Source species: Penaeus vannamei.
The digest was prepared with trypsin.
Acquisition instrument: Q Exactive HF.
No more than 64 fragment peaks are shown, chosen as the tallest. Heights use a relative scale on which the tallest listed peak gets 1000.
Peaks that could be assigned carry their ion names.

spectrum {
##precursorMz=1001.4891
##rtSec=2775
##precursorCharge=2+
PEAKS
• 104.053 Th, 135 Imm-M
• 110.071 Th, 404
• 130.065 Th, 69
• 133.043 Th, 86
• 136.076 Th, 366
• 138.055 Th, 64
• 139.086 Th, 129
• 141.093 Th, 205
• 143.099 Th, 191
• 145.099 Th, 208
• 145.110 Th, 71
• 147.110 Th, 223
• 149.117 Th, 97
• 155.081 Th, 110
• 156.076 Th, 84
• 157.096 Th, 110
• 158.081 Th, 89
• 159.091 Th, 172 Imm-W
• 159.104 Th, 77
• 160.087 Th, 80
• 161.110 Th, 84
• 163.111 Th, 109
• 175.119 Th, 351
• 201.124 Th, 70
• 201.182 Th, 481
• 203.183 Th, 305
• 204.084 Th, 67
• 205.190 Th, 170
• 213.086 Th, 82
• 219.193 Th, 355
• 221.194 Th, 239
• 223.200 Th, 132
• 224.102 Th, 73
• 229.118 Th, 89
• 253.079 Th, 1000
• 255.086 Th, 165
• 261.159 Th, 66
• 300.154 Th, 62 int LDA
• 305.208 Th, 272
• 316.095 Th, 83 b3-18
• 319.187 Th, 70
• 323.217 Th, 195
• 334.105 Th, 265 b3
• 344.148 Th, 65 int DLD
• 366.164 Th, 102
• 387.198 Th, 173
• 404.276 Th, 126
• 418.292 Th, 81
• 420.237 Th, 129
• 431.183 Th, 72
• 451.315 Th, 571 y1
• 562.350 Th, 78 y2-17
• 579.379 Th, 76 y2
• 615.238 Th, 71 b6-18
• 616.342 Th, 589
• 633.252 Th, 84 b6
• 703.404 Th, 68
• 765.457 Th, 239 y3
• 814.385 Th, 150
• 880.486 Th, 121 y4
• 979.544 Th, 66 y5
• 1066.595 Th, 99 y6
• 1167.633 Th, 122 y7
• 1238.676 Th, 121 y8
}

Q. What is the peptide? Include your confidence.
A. MSDLDAMATSVDWQK(itraq8)
Reliability: 99%

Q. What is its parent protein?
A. Putative beta-tubulin (C7M84_019241, A0A423SFE4), residues 611 to 625.

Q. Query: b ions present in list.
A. b3 and b6.

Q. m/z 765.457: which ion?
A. m/z: 765.457 | Ion: y3 | Description: the last 3 residues (WQK), charge 1+

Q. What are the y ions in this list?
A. y1, y2, y3, y4, y5, y6, y7 and y8.